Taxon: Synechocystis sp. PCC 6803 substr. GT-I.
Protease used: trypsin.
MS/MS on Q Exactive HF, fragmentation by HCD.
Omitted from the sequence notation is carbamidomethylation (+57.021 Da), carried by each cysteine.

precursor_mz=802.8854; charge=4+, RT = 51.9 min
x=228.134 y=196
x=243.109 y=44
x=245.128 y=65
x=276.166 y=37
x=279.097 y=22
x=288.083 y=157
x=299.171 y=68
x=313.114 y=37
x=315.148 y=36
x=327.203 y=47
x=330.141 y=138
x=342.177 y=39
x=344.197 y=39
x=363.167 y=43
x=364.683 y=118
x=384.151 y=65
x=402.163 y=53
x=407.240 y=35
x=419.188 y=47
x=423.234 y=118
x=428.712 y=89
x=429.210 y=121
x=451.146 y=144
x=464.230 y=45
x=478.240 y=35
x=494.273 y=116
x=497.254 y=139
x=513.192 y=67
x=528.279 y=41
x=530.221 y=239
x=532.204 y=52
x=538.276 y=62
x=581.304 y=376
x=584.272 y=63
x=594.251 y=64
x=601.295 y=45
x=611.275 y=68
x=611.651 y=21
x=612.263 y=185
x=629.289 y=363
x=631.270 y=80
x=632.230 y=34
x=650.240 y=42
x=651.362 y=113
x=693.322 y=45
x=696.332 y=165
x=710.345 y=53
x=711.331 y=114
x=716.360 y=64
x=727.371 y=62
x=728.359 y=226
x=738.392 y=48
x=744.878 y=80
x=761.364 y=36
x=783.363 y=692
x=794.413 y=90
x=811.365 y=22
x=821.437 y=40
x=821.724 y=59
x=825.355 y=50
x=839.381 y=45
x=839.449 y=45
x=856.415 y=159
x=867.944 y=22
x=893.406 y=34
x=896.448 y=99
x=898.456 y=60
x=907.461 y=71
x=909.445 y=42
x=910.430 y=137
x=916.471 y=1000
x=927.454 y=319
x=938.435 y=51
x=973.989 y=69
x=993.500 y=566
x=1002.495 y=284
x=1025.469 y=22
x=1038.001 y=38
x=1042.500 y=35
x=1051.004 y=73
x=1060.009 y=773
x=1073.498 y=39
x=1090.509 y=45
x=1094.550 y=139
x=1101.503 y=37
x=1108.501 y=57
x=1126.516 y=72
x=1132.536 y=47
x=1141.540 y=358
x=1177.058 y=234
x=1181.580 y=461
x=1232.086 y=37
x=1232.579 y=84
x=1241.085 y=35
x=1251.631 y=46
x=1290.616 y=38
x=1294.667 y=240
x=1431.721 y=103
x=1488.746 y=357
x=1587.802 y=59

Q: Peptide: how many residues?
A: It contains 30 residues.

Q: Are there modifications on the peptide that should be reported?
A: Yes, record deamidation on N11.

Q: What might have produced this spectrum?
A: AESNQVVQAYN(+0.98)GDPFVGHLSTPISDSAFTR (0.99)

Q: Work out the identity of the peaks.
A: 916.471 (y17++) | 1060.009 (y20++) | 783.363 (y7) | 993.500 (y9) | 1181.580 (y11) | 581.304 (y5) | 629.289 (b6) | 1141.540 (y21++) | 1488.746 (y14) | 927.454 (b9) | 1002.495 (y19++) | 1294.667 (y12) | 530.221 (b5) | 1177.058 (y22++) | 728.359 (b7) | 228.134 (internal QV) | 612.263 (b6-NH3) | 696.332 (y6) | 856.415 (b8) | 288.083 (internal N(+0.98)GD) | 451.146 (internal YN(+0.98)GD) | 497.254 (y9++) | 1094.550 (y10) | 330.141 (internal SNQ) | 910.430 (b9-NH3) | 429.210 (internal SNQV) | 423.234 (y3) | 494.273 (y4) | 711.331 (b7-NH3) | 651.362 (internal PFVGHL) | 1431.721 (y13) | 896.448 (y8) | 794.413 (y15++) | 1232.579 (y23-NH3++) | 744.878 (y14++) | 1051.004 (y20-H2O++) | 907.461 (y17-H2O++) | 973.989 (y18++) | 299.171 (internal VQA) | 611.275 (b6-H2O) | 513.192 (b5-NH3) | 384.151 (b4-H2O) | 245.128 (internal PF) | 716.360 (y13++) | 538.276 (internal PFVGH) | 1587.802 (y15) | 402.163 (b4) | 710.345 (b7-H2O) | 327.203 (internal QVV) | 1132.536 (y21-H2O++) | 1090.509 (b10) | 601.295 (a6) | 243.109 (internal NQ) | 363.167 (internal QAY) | 909.445 (b9-H2O) | 342.177 (internal NQV) | 344.197 (internal PFV) | 1073.498 (b10-NH3) | 1290.616 (y24++) | 276.166 (y2) | 1232.086 (y23-H2O++) | 761.364 (y21+++) | 407.240 (internal VGHL) | 1241.085 (y23++) | 279.097 (internal YN(+0.98)) | 867.944 (y16++)

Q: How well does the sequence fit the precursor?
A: Compared with the calculated m/z (802.8850), the error amounts to +0.5 ppm.